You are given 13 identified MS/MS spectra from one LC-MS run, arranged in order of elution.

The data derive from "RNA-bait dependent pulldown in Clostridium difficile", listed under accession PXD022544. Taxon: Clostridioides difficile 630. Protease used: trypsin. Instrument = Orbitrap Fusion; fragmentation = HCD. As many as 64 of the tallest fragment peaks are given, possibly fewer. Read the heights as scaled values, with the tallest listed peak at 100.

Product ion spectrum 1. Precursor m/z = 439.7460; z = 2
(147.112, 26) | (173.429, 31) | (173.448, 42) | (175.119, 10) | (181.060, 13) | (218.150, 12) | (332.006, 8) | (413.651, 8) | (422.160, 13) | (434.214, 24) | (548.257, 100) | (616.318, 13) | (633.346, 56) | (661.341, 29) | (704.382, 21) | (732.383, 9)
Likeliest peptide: RNYNIAK - 95%
Elemental formula: C38H63N13O11
Cleavages seen: 4 of 6
From protein: ATP synthase gamma chain (atpG, Q180W7)
Peak assignments: 147.11 -> y1 | 218.15 -> y2 | 434.21 -> b3 | 548.26 -> b4 | 661.34 -> b5 | 732.38 -> b6 | 633.35 -> a5 | 704.38 -> a6

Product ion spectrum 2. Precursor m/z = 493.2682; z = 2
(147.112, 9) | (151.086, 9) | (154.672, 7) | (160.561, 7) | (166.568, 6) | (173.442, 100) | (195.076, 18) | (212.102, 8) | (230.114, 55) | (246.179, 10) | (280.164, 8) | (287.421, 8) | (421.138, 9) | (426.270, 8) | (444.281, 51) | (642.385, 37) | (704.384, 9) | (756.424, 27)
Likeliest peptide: TQNPTPTVK - 99%
Elemental formula: C42H72N12O15
Cleavages seen: 5 of 8
From protein: Transglutaminase-like domain-containing protein (CD630_11560, Q18B20)
Peak assignments: 147.11 -> y1 | 246.18 -> y2 | 444.28 -> y4 | 642.39 -> y6 | 756.42 -> y7 | 230.11 -> b2 | 426.27 -> y4-H2O | 212.10 -> b2-H2O

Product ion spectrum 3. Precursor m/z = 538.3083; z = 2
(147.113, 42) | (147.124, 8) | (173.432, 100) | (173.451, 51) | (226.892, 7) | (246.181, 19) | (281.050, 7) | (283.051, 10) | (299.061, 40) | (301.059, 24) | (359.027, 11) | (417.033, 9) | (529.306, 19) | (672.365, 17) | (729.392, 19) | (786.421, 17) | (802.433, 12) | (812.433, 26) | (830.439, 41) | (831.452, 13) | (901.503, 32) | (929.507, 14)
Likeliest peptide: TREVSVGTVK - 90%
Elemental formula: C45H82N14O16
Cleavages seen: 4 of 9
From protein: 4-hydroxy-3-methylbut-2-en-1-yl diphosphate synthase (flavodoxin) (ispG, Q185R7)
Peak assignments: 147.11 -> y1 | 246.18 -> y2 | 672.37 -> b6 | 729.39 -> b7 | 830.44 -> b8 | 929.51 -> b9 | 812.43 -> b8-H2O | 529.31 -> parent-H2O++

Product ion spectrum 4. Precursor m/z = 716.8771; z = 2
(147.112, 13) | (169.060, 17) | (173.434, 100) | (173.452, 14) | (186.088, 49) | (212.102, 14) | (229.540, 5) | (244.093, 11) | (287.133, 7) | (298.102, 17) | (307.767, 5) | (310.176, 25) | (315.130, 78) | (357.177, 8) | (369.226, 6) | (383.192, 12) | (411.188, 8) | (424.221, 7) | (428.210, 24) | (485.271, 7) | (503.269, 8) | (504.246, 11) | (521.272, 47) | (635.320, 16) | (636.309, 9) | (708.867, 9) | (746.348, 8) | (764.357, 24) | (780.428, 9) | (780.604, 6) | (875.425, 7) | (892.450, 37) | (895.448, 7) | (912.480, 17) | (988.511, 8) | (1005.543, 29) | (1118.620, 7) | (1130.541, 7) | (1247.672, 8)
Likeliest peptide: ANELLKENPNYK - 99%
Elemental formula: C63H101N17O21
Cleavages seen: 10 of 11
From protein: Cysteine synthase (cysK, Q186F0)
Peak assignments: 147.11 -> y1 | 310.18 -> y2 | 424.22 -> y3 | 521.27 -> y4 | 635.32 -> y5 | 764.36 -> y6 | 892.45 -> y7 | 1005.54 -> y8 | 503.27 -> y8++ | 1118.62 -> y9 | 1247.67 -> y10 | 186.09 -> b2 | 315.13 -> b3 | 428.21 -> b4 | 912.48 -> b8 | 504.25 -> y4-NH3 | 746.35 -> y6-H2O | 875.43 -> y7-NH3 | 988.51 -> y8-NH3 | 169.06 -> b2-NH3 | 298.10 -> b3-NH3 | 411.19 -> b4-NH3 | 780.43 -> b7-H2O | 895.45 -> b8-NH3 | 287.13 -> a3 | 212.10 -> NP internal | 244.09 -> NE internal | 357.18 -> NEL internal | 485.27 -> LKEN internal

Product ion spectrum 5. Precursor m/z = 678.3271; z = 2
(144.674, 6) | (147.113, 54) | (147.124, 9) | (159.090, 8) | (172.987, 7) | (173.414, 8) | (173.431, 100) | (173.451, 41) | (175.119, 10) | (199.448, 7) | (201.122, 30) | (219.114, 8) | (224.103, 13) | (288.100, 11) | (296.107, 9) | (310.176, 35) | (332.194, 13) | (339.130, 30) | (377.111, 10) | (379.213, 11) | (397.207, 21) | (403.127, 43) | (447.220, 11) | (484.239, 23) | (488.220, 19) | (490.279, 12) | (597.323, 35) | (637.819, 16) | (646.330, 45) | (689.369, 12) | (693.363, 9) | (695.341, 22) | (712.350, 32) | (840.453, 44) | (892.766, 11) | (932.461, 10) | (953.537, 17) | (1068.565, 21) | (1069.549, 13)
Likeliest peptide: [Acetyl]-MNDIKDLSSYK - 99%
Elemental formula: C58H94N14O21S
Cleavages seen: 9 of 10
From protein: Alpha-subunit of electron transfer flavoprotein (etfA1, Q188I8)
Peak assignments: 147.11 -> y1 | 310.18 -> y2 | 397.21 -> y3 | 484.24 -> y4 | 597.32 -> y5 | 712.35 -> y6 | 840.45 -> y7 | 953.54 -> y8 | 1068.57 -> y9 | 288.10 -> b2 | 403.13 -> b3 | 201.12 -> LS internal

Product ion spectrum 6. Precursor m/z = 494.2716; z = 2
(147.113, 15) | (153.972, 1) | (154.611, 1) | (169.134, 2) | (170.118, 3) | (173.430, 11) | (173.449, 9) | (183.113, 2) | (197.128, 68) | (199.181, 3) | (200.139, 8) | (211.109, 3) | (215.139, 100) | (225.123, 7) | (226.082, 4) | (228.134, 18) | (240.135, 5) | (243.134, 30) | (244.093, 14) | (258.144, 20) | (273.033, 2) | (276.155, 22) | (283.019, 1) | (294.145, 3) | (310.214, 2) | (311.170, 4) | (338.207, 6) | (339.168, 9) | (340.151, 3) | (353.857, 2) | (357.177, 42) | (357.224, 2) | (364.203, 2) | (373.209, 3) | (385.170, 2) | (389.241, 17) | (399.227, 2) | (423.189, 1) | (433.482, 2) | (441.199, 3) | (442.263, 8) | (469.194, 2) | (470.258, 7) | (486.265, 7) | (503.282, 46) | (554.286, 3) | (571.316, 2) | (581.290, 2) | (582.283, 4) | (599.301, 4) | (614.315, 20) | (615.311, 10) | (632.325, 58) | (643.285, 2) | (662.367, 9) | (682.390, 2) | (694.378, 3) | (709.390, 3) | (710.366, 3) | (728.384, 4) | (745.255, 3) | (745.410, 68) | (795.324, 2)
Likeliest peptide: EILENLEK - 99%
Elemental formula: C43H74N10O16
Cleavages seen: 6 of 7
From protein: Fic family protein (CD630_15420, Q18C64)
Peak assignments: 147.11 -> y1 | 276.16 -> y2 | 389.24 -> y3 | 503.28 -> y4 | 632.33 -> y5 | 745.41 -> y6 | 373.21 -> y6++ | 243.13 -> b2 | 599.30 -> b5 | 258.14 -> y2-H2O | 614.32 -> y5-H2O | 728.38 -> y6-NH3 | 364.20 -> y6-H2O++ | 225.12 -> b2-H2O | 338.21 -> b3-H2O | 581.29 -> b5-H2O | 582.28 -> b5-NH3 | 694.38 -> b6-H2O | 215.14 -> a2 | 200.14 -> NL-CO internal | 226.08 -> EN-H2O internal | 228.13 -> NL internal | 244.09 -> EN internal | 339.17 -> LEN-H2O internal | 357.18 -> LEN internal | 470.26 -> ILEN internal

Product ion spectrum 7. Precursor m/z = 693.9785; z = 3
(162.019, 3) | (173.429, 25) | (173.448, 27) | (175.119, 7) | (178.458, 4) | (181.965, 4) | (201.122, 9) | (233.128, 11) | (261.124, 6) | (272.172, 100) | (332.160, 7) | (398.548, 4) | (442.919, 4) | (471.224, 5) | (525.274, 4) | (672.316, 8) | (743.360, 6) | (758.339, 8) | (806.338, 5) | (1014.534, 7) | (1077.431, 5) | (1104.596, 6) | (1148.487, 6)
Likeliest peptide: AAEETGLPYAGFDGDQADPR - 90%
Elemental formula: C89H130N24O34
Cleavages seen: 5 of 19
Peak assignments: 175.12 -> y1 | 272.17 -> y2 | 758.34 -> y7 | 1148.49 -> y11 | 672.32 -> b7 | 233.13 -> PY-CO internal | 261.12 -> PY internal | 332.16 -> PYA internal

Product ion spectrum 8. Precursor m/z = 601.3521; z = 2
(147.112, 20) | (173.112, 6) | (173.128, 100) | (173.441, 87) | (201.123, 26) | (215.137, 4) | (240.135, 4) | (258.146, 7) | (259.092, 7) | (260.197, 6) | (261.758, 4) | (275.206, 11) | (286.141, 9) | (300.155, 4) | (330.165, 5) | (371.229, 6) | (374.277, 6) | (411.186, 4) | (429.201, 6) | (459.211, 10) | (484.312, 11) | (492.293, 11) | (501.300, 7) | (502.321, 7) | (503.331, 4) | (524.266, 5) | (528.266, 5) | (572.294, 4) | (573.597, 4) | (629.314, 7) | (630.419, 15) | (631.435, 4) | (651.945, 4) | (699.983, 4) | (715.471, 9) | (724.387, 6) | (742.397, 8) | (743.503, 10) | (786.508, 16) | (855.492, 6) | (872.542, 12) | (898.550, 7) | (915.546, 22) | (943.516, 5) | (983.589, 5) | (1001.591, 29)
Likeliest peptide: SIEEIKELIK - 90%
Elemental formula: C54H96N12O18
Cleavages seen: 7 of 9
From protein: GTP cyclohydrolase 1 type 2 homolog (CD630_06720, Q189L6)
Peak assignments: 147.11 -> y1 | 260.20 -> y2 | 502.32 -> y4 | 630.42 -> y5 | 743.50 -> y6 | 872.54 -> y7 | 1001.59 -> y8 | 501.30 -> y8++ | 201.12 -> b2 | 330.17 -> b3 | 459.21 -> b4 | 572.29 -> b5 | 484.31 -> y4-H2O | 983.59 -> y8-H2O | 492.29 -> y8-H2O++ | 173.13 -> a2 | 240.14 -> KE-H2O internal | 258.15 -> KE internal | 259.09 -> EE internal | 371.23 -> EIK internal
Probably co-isolated: DGIEALDLVKK (2+), giving 275.21 -> y2 | 286.14 -> b3 | 374.28 -> y3 | 715.47 -> y6 | 786.51 -> y7 | 915.55 -> y8

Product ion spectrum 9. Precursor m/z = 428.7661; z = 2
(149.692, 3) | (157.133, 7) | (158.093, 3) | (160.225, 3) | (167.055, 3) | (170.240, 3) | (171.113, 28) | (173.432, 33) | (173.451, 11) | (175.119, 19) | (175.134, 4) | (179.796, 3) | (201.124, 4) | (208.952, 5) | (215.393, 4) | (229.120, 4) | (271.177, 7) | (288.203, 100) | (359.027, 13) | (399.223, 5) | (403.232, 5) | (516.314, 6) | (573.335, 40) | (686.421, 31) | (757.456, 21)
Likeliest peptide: VALGIDIR - 99%
Elemental formula: C38H69N11O11
Cleavages seen: 7 of 7
From protein: Nucleotide-binding protein CD630_34000 (CD630_34000, Q180P8)
Peak assignments: 175.12 -> y1 | 288.20 -> y2 | 403.23 -> y3 | 516.31 -> y4 | 573.34 -> y5 | 686.42 -> y6 | 757.46 -> y7 | 171.11 -> b2 | 158.09 -> y1-NH3 | 271.18 -> y2-NH3 | 201.12 -> ID-CO internal | 229.12 -> ID internal | 399.22 -> LGID internal

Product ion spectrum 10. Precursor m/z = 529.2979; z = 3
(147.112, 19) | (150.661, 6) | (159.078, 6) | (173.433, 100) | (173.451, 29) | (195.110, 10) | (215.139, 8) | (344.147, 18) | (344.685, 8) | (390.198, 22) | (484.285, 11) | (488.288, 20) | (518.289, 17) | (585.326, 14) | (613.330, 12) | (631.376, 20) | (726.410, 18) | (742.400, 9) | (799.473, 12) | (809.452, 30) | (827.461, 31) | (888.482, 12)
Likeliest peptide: KLDDILEQLKGGEK - 99%
Elemental formula: C69H120N18O24
Cleavages seen: 7 of 13
From protein: Phosphate butyryltransferase (Phosphotransbutyrylase) (ptb1, Q189Q9)
Peak assignments: 147.11 -> y1 | 390.20 -> y4 | 518.29 -> y5 | 631.38 -> y6 | 888.48 -> y8 | 585.33 -> b5 | 827.46 -> b7 | 742.40 -> y7-NH3 | 809.45 -> b7-H2O | 344.15 -> LDD internal

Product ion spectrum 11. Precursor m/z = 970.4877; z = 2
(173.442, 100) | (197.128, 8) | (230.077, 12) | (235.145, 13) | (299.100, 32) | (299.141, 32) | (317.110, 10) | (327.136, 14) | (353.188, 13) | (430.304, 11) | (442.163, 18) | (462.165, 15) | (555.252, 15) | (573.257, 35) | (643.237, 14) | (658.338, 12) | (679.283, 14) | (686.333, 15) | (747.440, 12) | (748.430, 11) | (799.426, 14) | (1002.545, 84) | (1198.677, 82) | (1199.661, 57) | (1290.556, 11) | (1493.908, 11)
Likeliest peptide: YYDNSVPVPSATTDLLGK - 90%
Elemental formula: C87H134N20O30
Cleavages seen: 6 of 17
From protein: Nitrilase (Carbon-nitrogen hydrolase) (CD630_28420, Q183S8)
Peak assignments: 430.30 -> y4 | 1002.55 -> y10 | 1198.68 -> y12 | 327.14 -> b2 | 442.16 -> b3 | 643.24 -> b5 | 299.14 -> a2 | 299.10 -> DNS-H2O internal | 317.11 -> DNS internal | 573.26 -> PSATTD internal

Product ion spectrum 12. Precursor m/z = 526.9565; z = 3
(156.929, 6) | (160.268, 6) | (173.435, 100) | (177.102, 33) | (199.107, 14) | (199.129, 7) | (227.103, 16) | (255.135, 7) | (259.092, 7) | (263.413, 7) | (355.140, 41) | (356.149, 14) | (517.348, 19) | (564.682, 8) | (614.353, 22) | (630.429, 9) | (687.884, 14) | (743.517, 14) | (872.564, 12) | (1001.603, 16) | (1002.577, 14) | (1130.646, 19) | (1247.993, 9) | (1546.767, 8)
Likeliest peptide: GFFPEEELITLRK - 99%
Elemental formula: C74H115N17O21
Cleavages seen: 8 of 12
From protein: Transketolase, N-terminal (Sedoheptulose-7-phosphate:D-glyceraldehyde-3-phosphate glycolaldehydetransferase) (tkt1, Q185J6)
Peak assignments: 517.35 -> y4 | 630.43 -> y5 | 743.52 -> y6 | 872.56 -> y7 | 1001.60 -> y8 | 1130.65 -> y9 | 614.35 -> y10++ | 687.88 -> y11++ | 177.10 -> a2 | 356.15 -> PEE internal

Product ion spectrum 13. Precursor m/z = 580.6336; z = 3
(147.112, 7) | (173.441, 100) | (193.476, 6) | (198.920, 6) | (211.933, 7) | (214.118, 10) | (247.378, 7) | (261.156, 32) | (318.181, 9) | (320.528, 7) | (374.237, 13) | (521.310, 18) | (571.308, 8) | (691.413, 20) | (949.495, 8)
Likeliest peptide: AAALDTFETEGLFLNK - 90%
Elemental formula: C79H122N18O26
Cleavages seen: 6 of 15
Peak assignments: 147.11 -> y1 | 261.16 -> y2 | 374.24 -> y3 | 521.31 -> y4 | 691.41 -> y6 | 214.12 -> b3 | 318.18 -> GLF internal